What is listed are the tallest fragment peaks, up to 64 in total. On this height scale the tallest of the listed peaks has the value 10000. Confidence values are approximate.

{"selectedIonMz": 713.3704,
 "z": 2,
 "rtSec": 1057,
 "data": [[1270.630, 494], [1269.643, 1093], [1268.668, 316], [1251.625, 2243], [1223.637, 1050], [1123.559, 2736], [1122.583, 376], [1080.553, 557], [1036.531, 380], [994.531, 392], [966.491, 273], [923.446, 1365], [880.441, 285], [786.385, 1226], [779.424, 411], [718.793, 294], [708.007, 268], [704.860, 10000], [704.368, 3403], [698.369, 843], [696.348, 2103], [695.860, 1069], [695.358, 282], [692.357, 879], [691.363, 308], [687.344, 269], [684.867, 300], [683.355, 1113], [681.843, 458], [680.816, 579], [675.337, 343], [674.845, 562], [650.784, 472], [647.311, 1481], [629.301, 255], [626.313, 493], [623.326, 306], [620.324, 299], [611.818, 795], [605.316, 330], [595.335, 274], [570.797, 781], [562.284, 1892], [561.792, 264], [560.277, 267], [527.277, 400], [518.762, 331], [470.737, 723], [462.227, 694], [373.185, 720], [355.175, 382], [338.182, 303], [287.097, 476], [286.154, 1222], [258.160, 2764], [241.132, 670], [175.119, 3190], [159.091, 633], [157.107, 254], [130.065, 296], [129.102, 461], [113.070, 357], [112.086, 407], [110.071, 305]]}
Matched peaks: y1 (175.119) | y4 (560.277) | y5 (647.311) | y7++ (470.737) | y8++ (527.277) | y9++ (570.797) | y10++ (620.324) | b2 (286.154) | b3 (373.185) | b5 (623.326) | b6 (779.424) | b8 (994.531) | b9 (1122.583) | b9++ (561.792) | b10 (1251.625) | b10++ (626.313) | y1-H2O (157.107) | y5-H2O (629.301) | y6-NH3 (786.385) | y7-NH3 (923.446) | y7-NH3++ (462.227) | y8-NH3 (1036.531) | y8-NH3++ (518.762) | y9-NH3 (1123.559) | y9-NH3++ (562.284) | y10-NH3++ (611.818) | b3-H2O (355.175) | b5-H2O (605.316) | a2 (258.160) | a5 (595.335) | parent-H2O++ (704.368) | parent-NH3++ (704.860) | internal SLH (338.182) | Imm-H (110.071) | Imm-R-NH3 (112.086) | Imm-W (159.091)
Interpretation: WVSLHRSQQER, near certain, 99%
Modified residues: none
Calculated monoisotopic mass: 1424.7273 Da
Bond coverage: 10 of 10
Order not fixed by the main ion series: none

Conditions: Fragmented using HCD. The sample consists of synthetic peptides.